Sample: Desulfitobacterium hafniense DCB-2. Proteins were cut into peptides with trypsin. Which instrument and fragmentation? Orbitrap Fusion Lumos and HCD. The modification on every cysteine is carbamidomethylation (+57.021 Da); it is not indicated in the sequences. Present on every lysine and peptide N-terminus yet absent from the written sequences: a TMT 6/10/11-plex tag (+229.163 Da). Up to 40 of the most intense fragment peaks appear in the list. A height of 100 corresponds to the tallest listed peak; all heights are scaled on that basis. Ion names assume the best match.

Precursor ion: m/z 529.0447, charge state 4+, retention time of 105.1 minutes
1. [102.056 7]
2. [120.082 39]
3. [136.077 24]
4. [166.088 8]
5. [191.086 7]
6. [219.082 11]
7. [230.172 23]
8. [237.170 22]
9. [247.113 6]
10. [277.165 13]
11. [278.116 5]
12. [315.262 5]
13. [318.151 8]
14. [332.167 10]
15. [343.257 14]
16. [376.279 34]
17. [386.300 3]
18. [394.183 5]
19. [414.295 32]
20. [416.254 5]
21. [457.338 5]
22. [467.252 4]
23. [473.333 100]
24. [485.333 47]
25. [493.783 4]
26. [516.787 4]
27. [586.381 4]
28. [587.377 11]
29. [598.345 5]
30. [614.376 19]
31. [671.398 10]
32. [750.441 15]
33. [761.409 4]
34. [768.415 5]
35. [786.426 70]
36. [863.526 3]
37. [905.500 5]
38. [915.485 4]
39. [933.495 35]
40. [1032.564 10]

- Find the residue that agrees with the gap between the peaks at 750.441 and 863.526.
  Gap: 113.085 | Match: leucine or isoleucine (L/I) | Residue mass: 113.084

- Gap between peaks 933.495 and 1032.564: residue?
  The spacing of 99.069 matches valine (V), whose residue mass is 99.068.

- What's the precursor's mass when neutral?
  First m/z − 1.00728, then × 4: 2112.150 Da.

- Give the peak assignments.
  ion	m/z
E immonium	102.06
F immonium	120.08
Y immonium	136.08
internal M[Oxidation]A-CO	191.09
internal M[Oxidation]A	219.08
tag ion	230.17
y2^2	237.17
internal VM[Oxidation]	247.11
internal YN	278.12
a1	315.26
internal VM[Oxidation]A	318.15
internal M[Oxidation]AI	332.17
b1	343.26
y1	376.28
a2	386.30
internal FVM[Oxidation]	394.18
b2	414.30
a3	457.34
y2	473.33
b3	485.33
a4	586.38
y3	587.38
b4	614.38
b5	671.40
y4	750.44
b6-H2O	768.42
b6	786.43
y5	863.53
a7	905.50
b7-H2O	915.49
b7	933.50
b8	1032.56

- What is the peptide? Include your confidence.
  LAAEGDFVM[Oxidation]AIYNPK (confident, 99%)

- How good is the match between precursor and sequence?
  The expected m/z is 529.0406, making the error +7.8 ppm.

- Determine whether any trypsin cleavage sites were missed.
  No missed cleavages.